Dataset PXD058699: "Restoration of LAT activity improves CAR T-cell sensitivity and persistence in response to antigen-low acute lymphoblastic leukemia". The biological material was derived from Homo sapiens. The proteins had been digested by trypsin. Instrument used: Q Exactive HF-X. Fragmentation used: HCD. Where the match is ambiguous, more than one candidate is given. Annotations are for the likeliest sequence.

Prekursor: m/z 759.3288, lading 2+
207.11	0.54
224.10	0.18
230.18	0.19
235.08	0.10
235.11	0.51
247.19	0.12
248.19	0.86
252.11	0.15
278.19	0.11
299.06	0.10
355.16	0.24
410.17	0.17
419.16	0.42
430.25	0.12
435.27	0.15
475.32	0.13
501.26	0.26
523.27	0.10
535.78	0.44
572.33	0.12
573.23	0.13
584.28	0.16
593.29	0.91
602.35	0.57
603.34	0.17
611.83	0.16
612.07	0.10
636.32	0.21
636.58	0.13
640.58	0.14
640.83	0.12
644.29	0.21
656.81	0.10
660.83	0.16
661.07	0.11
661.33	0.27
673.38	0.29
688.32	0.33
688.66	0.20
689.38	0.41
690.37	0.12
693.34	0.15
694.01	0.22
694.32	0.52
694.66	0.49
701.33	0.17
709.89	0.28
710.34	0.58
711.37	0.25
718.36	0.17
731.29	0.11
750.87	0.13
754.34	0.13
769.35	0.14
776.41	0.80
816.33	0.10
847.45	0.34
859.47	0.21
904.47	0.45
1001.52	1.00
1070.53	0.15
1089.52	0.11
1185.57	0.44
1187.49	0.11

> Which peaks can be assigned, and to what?
y2 +PK[Label:2H(4)] (248.19), y5 +PEQ (602.35), y6 +S (689.38), y7 +S (776.41), y8 +A (847.45), y9 +G (904.47), y10 +P (1001.52), y10(2+) (501.26), b2 +YA (235.11), y2-H2O (230.18), y11-H3PO4 (1070.53), y11-H3PO4(2+) (535.78), y12-H3PO4 (1185.57), y12-H3PO4(2+) (593.29), b4-H3PO4 (419.16), b6-H3PO4 (573.23), a2 (207.11), parent-H3PO4(2+) (710.34), int PEQ (355.16)

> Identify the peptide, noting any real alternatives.
YADS[Phospho]PGASSPEQPK[Label:2H(4)]
Certainty: near certain, 99%

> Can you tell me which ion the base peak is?
m/z: 1001.52 | Ion: y10 | Description: the last 10 residues (PGASSPEQPK), charge 1+

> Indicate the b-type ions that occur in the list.
b2.

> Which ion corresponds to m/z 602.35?
m/z 602.35 is identified as y5, representing the last 5 residues (PEQPK), charge 1+.